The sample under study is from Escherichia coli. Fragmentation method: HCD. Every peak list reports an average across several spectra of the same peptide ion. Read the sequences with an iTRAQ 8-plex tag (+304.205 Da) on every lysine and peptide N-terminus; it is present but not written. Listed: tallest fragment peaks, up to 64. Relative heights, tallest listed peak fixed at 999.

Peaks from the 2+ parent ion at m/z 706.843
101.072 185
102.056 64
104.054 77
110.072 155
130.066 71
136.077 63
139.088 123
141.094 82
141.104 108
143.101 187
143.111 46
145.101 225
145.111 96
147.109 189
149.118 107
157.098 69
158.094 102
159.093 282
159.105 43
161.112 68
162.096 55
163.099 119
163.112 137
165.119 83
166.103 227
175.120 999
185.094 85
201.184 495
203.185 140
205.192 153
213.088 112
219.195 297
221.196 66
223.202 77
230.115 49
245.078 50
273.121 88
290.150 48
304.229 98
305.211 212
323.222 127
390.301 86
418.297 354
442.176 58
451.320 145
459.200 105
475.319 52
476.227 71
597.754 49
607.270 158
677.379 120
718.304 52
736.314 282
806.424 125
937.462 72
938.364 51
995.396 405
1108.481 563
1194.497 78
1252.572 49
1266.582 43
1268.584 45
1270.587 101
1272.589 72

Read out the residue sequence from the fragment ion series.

The 2+ precursor ion, m/z 706.843, has neutral mass 1411.671 Da.

We read the y series from the C-terminus, starting from water plus a proton (19.018):
y1 175.120: +156.102 = R
y2 290.150: +115.030 = D
y3 476.227: +186.077 = W
y4 607.270: +131.043 = M
y5 736.314: +129.044 = E
y7 938.364: +202.050 = possibly D + S (order not shown)
y8 995.396: +57.032 = G
From the final y ion to the whole peptide (MH+): 417.28 = L/I with the terminal +304.21

b-ion ladder, read starting at the N-terminus, from a single proton (1.007):
b1 418.297: +417.290 = L/I with the terminal +304.21
b2 475.319: +57.022 = G
b4 677.379: +202.060 = possibly A + M, or C + V, or D + S (order not shown)
b5 806.424: +129.045 = E
b6 937.462: +131.038 = M
Between the last b ion and the whole peptide (MH+ - H2O): 457.21 = a gap, left open

What the steps support is LG[202.060]EMWDR; they leave the rest open. I and L are not distinguished.

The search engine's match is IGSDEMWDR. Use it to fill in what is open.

Gap 202.060 -> SD (202.059)
Whole peptide: calculated 1411.671 Da, measured 1411.671.

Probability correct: 0.99
Fragment ions: 175.120 (y_1) | 290.150 (y_2) | 476.227 (y_3) | 607.270 (y_4) | 736.314 (y_5) | 938.364 (y_7) | 995.396 (y_8) | 418.297 (b_1) | 475.319 (b_2) | 677.379 (b_4) | 806.424 (b_5) | 937.462 (b_6) | 158.094 (y_1-NH3) | 273.121 (y_2-NH3) | 459.200 (y_3-NH3) | 718.304 (y_5-H2O) | 390.301 (a_1) | 102.056 (Imm-E) | 104.054 (Imm-M) | 159.093 (Imm-W) | 305.211 (cleaved tag)